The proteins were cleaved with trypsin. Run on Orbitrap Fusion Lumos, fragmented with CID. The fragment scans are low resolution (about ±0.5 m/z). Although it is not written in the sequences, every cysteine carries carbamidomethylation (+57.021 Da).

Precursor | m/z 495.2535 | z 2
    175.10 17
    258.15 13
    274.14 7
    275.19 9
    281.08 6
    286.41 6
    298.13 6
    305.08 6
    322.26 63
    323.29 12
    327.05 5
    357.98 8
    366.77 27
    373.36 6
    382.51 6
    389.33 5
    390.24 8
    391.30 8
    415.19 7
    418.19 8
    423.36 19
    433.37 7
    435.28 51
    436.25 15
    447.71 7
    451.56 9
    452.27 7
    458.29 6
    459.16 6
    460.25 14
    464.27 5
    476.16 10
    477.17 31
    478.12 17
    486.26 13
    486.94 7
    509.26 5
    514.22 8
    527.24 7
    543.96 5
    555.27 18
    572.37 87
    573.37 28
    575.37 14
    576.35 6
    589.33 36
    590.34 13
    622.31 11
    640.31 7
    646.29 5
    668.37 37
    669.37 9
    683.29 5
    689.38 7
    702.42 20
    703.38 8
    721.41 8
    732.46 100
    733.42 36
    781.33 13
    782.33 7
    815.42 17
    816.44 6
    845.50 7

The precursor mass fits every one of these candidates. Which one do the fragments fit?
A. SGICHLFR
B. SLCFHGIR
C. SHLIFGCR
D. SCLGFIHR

Candidate A.

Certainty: 99%
Ions assigned: [(175.10, "y(1)"), (258.15, "b(3)"), (322.26, "y(2)"), (366.77, "y(5)(2+)"), (390.24, "a(4)"), (418.19, "b(4)"), (423.36, "y(6)(2+)"), (435.28, "y(3)"), (436.25, "y(3)+i"), (486.26, "precursor-H2O(2+)"), (527.24, "a(5)"), (555.27, "b(5)"), (572.37, "y(4)"), (573.37, "y(4)+i"), (640.31, "a(6)"), (668.37, "b(6)"), (669.37, "b(6)+i"), (732.46, "y(5)"), (733.42, "y(5)+i"), (815.42, "b(7)"), (816.44, "b(7)+i"), (845.50, "y(6)")]